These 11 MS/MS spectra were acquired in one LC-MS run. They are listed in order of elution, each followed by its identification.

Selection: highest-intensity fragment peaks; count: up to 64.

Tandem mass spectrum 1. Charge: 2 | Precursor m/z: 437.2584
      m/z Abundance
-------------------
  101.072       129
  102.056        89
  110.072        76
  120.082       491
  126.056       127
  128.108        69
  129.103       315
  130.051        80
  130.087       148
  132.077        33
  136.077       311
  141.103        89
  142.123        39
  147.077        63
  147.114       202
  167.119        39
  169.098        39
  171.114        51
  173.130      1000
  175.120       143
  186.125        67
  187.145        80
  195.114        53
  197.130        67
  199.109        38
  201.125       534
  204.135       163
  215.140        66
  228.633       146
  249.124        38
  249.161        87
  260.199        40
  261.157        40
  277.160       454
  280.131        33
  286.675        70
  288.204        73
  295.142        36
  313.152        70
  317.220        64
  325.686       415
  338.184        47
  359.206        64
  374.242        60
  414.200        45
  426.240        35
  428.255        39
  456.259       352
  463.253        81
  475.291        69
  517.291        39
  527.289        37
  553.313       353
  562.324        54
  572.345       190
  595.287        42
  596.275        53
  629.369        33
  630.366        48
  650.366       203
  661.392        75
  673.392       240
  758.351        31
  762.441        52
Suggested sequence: TVTPTNLK
Reliability: 0.99
Close rivals: -
Explained peaks:
* 129.10 = y1-H2O
* 130.09 = y1-NH3
* 147.11 = y1
* 173.13 = a2
* 201.13 = b2
* 260.20 = y2
* 286.68 = y5++
* 295.14 = PTN-H2O internal
* 313.15 = PTN internal
* 374.24 = y3
* 414.20 = TPTN internal
* 426.24 = PTNL internal
* 428.26 = precursor-H2O++
* 475.29 = y4
* 572.35 = y5
* 673.39 = y6

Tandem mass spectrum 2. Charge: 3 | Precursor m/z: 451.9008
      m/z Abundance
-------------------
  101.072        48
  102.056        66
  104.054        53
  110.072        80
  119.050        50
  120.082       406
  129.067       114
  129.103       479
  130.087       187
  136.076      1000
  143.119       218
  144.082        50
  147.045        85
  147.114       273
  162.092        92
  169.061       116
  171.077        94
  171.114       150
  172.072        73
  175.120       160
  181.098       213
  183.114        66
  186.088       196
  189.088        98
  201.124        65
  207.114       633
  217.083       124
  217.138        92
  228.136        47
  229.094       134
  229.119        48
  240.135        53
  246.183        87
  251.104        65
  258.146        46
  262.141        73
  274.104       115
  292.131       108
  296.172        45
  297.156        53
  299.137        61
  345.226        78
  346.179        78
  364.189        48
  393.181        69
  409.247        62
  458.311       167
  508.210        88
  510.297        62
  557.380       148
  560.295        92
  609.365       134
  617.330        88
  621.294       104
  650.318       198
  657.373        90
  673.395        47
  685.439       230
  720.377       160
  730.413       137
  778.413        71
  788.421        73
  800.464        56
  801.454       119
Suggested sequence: SFGNGIKPYNEK
Reliability: 0.90
Close rivals: -
Explained peaks:
* 102.06 = imm(E)
* 120.08 = imm(F)
* 129.10 = y1-H2O
* 130.09 = y1-NH3
* 136.08 = imm(Y)
* 147.11 = y1
* 207.11 = a2
* 229.09 = GNG internal
* 258.15 = y2-H2O
* 292.13 = b3
* 560.30 = y10++
* 650.32 = y5
* 778.41 = y6

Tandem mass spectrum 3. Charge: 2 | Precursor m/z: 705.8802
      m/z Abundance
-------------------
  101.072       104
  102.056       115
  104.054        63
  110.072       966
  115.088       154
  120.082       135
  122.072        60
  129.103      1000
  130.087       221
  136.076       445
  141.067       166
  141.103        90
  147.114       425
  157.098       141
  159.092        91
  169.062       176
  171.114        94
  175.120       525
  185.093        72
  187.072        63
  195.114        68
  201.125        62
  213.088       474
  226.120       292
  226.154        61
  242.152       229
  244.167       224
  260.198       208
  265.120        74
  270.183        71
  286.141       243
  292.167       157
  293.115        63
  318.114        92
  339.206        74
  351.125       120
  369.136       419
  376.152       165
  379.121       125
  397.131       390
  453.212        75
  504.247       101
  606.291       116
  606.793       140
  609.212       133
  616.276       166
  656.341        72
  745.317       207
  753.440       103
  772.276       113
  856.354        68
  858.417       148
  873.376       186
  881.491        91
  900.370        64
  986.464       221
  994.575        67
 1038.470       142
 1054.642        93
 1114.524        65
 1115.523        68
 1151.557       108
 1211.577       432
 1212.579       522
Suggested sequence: VGEMLQHENIIK
Reliability: 0.99
Close rivals: -
Explained peaks:
* 101.07 = imm(Q)
* 102.06 = imm(E)
* 104.05 = imm(M)
* 110.07 = imm(H)
* 129.10 = a2
* 130.09 = y1-NH3
* 147.11 = y1
* 157.10 = b2
* 260.20 = y2
* 286.14 = b3
* 318.11 = GEM internal
* 656.34 = y11++
* 881.49 = y7
* 994.58 = y8
* 1038.47 = b9
* 1151.56 = b10

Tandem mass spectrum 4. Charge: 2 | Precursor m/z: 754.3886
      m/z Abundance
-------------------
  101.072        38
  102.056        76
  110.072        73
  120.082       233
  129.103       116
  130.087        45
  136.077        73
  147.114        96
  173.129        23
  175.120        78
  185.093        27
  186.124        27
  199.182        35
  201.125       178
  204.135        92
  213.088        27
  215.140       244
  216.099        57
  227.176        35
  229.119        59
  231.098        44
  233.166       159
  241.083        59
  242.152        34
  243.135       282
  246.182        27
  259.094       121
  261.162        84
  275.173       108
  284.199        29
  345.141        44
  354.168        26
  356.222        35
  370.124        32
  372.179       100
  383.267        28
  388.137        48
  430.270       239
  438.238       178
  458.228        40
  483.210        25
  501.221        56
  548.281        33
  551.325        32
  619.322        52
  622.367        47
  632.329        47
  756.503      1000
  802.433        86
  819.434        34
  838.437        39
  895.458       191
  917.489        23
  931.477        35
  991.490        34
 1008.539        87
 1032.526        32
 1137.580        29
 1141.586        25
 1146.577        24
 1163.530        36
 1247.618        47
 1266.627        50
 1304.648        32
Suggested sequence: LFTNTEGLSDPSVK
Reliability: 0.99
Close rivals: -
Explained peaks:
* 102.06 = imm(E)
* 120.08 = imm(F)
* 129.10 = y1-H2O
* 130.09 = y1-NH3
* 147.11 = y1
* 233.17 = a2
* 246.18 = y2
* 261.16 = b2
* 345.14 = NTE internal
* 430.27 = y4
* 632.33 = y6
* 802.43 = y8
* 931.48 = y9
* 1032.53 = y10
* 1146.58 = y11
* 1247.62 = y12

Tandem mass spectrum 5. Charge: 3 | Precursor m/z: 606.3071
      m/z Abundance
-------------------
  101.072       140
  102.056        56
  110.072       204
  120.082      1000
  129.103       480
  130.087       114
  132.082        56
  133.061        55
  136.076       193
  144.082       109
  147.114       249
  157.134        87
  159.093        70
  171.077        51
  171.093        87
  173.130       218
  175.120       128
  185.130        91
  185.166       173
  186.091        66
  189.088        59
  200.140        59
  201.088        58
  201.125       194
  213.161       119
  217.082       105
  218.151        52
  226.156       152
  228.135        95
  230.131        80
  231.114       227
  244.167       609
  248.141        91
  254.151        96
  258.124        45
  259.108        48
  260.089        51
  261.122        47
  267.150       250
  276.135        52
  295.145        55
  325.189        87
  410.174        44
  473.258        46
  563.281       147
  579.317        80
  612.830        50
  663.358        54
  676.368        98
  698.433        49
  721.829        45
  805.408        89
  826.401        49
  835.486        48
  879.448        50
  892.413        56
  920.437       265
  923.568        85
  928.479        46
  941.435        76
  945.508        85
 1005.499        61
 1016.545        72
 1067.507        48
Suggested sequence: QFTDTGGQFHNLNLPK
Reliability: 0.90
Close rivals: -
Explained peaks:
* 101.07 = a1
* 110.07 = imm(H)
* 120.08 = imm(F)
* 129.10 = y1-H2O
* 130.09 = y1-NH3
* 147.11 = y1
* 226.16 = y2-H2O
* 244.17 = y2
* 248.14 = a2
* 258.12 = b2-H2O
* 259.11 = b2-NH3
* 276.14 = b2
* 325.19 = NLP internal
* 612.83 = y11++
* 663.36 = y12++
* 698.43 = y6
* 721.83 = b13-H2O++
* 835.49 = y7

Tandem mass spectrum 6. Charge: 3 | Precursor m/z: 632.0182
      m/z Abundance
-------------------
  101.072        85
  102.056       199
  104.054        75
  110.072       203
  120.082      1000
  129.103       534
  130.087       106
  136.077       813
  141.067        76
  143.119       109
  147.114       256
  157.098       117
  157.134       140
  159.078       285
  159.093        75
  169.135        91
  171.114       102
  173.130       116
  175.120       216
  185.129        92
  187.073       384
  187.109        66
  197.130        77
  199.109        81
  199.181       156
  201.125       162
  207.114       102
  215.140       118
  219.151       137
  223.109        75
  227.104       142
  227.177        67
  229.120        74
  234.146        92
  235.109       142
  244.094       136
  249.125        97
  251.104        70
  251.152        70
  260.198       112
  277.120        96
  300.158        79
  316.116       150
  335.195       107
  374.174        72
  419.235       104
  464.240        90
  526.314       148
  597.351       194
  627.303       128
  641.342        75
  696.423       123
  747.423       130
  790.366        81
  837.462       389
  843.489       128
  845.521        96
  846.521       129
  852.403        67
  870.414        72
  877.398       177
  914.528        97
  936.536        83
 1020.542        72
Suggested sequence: LLDTDTSIVVPVDTHIR
Reliability: 0.90
Close rivals: -
Explained peaks:
* 110.07 = imm(H)
* 175.12 = y1
* 199.18 = a2
* 227.18 = b2
* 419.24 = y7++
* 526.31 = y4
* 641.34 = y5
* 837.46 = y7
* 936.54 = y8

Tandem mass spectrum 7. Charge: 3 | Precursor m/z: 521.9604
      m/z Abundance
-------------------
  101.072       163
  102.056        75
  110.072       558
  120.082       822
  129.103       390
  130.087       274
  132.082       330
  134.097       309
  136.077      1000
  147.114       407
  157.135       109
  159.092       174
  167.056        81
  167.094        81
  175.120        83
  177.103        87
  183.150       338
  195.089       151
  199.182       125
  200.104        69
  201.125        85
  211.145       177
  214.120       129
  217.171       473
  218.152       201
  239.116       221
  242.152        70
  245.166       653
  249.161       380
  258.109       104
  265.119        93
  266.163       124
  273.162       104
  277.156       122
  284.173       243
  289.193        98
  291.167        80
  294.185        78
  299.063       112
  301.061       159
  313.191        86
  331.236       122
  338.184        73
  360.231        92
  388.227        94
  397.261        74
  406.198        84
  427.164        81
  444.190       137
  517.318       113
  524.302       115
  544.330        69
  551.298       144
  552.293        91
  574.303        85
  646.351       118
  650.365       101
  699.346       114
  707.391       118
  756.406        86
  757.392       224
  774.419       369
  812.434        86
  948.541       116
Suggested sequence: LYEPILQYFIHK
Reliability: 0.99
Close rivals: -
Explained peaks:
* 101.07 = imm(Q)
* 102.06 = imm(E)
* 110.07 = imm(H)
* 120.08 = imm(F)
* 129.10 = y1-H2O
* 130.09 = y1-NH3
* 136.08 = imm(Y)
* 147.11 = y1
* 249.16 = a2
* 266.16 = y2-H2O
* 277.16 = b2
* 284.17 = y2
* 397.26 = y3
* 406.20 = b3
* 544.33 = y4
* 707.39 = y5
* 948.54 = y7
Probable second peptide in the scan: THVNVVVIGHVDSGK [z=3] - b2 239.12, y3 291.17, b3 338.18, b5 551.30, b6 650.37, y7 699.35, y8 812.43

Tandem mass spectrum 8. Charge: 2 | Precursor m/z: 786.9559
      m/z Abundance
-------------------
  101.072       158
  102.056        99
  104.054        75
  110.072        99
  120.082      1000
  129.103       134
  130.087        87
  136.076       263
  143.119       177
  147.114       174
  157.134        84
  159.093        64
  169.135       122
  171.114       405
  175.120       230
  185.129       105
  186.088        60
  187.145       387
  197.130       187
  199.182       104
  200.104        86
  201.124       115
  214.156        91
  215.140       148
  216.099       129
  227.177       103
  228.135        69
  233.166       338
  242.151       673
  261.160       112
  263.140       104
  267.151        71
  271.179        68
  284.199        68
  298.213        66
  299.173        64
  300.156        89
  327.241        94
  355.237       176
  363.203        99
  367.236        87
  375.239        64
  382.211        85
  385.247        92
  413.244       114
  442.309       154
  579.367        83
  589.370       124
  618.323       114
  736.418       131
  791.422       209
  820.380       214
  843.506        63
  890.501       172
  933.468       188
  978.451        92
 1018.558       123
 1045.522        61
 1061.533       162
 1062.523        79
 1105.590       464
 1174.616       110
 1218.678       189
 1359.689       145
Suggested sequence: AVALLSQVSDLITSR
Reliability: 0.99
Close rivals: -
Explained peaks:
* 101.07 = imm(Q)
* 143.12 = a2
* 171.11 = b2
* 175.12 = y1
* 214.16 = a3
* 242.15 = b3
* 284.20 = VAL internal
* 298.21 = ALL internal
* 327.24 = a4
* 355.24 = b4
* 363.20 = y3
* 385.25 = ALLS internal
* 589.37 = y5
* 890.50 = y8
* 1018.56 = y9
* 1105.59 = y10
* 1218.68 = y11

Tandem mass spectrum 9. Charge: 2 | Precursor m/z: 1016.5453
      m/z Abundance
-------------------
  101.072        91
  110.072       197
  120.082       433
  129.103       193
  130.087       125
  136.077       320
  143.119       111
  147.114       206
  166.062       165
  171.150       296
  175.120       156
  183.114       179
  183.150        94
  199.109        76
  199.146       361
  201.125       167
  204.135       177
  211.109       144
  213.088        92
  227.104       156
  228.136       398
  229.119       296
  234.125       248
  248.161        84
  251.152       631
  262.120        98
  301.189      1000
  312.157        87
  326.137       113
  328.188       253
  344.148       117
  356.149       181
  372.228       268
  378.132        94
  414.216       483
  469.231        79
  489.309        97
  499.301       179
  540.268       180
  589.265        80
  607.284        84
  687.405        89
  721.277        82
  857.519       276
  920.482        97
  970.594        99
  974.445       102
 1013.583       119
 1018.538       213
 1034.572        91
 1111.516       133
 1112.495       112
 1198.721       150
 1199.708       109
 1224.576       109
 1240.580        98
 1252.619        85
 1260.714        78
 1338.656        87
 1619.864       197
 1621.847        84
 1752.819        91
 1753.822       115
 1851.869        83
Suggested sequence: INFDDEVDLIGLTTLAPGK selected as M+1
Reliability: 0.90
Close rivals: -
Explained peaks:
* 120.08 = imm(F)
* 129.10 = y1-H2O
* 130.09 = y1-NH3
* 147.11 = y1
* 204.14 = y2
* 211.11 = b2-NH3
* 228.14 = b2
* 301.19 = y3
* 326.14 = DEV-H2O internal
* 328.19 = VDL internal
* 344.15 = DEV internal
* 372.23 = y4
* 378.13 = FDD internal
* 687.41 = y7
* 857.52 = y9
* 970.59 = y10
* 1198.72 = y12

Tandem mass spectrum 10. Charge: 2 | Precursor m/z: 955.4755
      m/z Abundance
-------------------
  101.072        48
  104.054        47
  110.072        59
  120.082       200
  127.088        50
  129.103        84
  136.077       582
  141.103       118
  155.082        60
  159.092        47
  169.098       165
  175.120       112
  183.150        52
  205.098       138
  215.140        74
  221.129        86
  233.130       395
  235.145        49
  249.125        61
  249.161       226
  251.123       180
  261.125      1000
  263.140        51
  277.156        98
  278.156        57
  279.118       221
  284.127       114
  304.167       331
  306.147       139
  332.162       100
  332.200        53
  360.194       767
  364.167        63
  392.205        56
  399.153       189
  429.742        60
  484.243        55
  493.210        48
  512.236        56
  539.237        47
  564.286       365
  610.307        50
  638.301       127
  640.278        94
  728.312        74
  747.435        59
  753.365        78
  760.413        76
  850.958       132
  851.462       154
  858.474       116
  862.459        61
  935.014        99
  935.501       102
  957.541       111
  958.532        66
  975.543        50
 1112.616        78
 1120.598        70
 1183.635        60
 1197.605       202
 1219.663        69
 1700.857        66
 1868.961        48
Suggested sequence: YLTFGMPAYILFEC[+57.0215]GK
Reliability: 0.90
Close rivals: -
Explained peaks:
* 104.05 = imm(M)
* 120.08 = imm(F)
* 129.10 = y1-H2O
* 136.08 = imm(Y)
* 249.16 = a2
* 277.16 = b2
* 306.15 = TFG internal
* 332.16 = PAY internal
* 360.19 = b3-H2O
* 364.17 = y3
* 493.21 = y4
* 564.29 = b5-H2O
* 640.28 = y5
* 753.37 = y6
* 1197.61 = y10

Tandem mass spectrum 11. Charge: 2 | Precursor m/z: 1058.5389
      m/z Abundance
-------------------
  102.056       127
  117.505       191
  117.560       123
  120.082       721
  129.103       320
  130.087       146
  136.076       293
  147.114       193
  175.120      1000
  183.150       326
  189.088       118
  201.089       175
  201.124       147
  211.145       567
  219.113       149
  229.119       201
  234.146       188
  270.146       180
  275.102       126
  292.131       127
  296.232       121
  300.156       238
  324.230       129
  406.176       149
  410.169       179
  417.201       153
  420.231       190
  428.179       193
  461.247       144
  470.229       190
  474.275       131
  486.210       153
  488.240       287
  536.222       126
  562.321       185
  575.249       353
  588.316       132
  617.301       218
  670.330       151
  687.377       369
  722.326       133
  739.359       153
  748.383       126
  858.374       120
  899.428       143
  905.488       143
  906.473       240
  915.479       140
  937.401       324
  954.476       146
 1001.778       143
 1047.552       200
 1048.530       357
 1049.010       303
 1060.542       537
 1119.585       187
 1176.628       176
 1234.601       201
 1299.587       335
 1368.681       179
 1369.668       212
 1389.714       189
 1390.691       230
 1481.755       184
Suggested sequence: STVEAFLSSFAASADVLAMAK
Reliability: 0.99
Close rivals: -
Explained peaks:
* 102.06 = imm(E)
* 120.08 = imm(F)
* 129.10 = y1-H2O
* 130.09 = y1-NH3
* 147.11 = y1
* 189.09 = b2
* 201.12 = y2-NH3
* 270.15 = b3-H2O
* 300.16 = VEA internal
* 417.20 = b4
* 420.23 = y4
* 470.23 = b5-H2O
* 488.24 = b5
* 617.30 = b6-H2O
* 748.38 = b7
* 905.49 = y9
* 1047.55 = y11
* 1176.63 = y12-H2O
* 1368.68 = y14
* 1369.67 = b14
* 1481.76 = y15

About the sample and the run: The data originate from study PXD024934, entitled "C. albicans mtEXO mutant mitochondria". In terms of species, the sample is from Candida albicans. The sample: material: isolated mitochondria; extract: FASP trypsin digest. Enzyme used for proteolysis: trypsin. Data were collected with HCD fragmentation on LTQ Orbitrap Elite.